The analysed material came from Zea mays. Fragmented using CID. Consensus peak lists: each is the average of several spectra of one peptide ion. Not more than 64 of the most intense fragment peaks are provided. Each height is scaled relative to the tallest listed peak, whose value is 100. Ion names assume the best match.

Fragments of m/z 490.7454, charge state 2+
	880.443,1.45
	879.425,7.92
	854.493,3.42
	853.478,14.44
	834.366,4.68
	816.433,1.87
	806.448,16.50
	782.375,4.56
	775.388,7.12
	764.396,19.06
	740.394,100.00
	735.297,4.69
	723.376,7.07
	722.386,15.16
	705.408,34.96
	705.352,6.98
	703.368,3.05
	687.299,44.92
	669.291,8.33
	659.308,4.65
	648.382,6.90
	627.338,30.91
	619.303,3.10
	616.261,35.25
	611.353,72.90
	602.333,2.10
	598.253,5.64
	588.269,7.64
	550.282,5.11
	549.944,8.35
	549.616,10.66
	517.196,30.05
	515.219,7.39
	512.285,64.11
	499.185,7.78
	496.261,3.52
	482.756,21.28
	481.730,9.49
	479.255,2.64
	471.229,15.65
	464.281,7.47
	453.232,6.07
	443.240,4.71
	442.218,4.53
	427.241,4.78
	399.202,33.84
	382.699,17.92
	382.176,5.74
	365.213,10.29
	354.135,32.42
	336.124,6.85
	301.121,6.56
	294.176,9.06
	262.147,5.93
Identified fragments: 294.18 (y2 +FK); 365.21 (y3 +A); 464.28 (y4 +V); 627.34 (y5 +Y); 764.40 (y6 +H); 382.70 (y6^2); 879.43 (y7 +D); 354.14 (b3 +TDH); 517.20 (b4 +Y); 616.26 (b5 +V); 687.30 (b6 +A); 834.37 (b7 +F); 336.12 (b3-H2O); 499.19 (b4-H2O); 598.25 (b5-H2O); 669.29 (b6-H2O); 588.27 (a5); 659.31 (a6); 481.73 (parent-H2O^2); 471.23 (internal-HYVA); 515.22 (internal-DHYV); 880.44 (y7 iso1)
Peptide call: TDHYVAFK, 99%
Modified residues: none
Formula: C46H65N11O13
Calculated mass: 979.4763 Da
Intensity explained: 40%
Backbone bonds with an ion: 7 of 7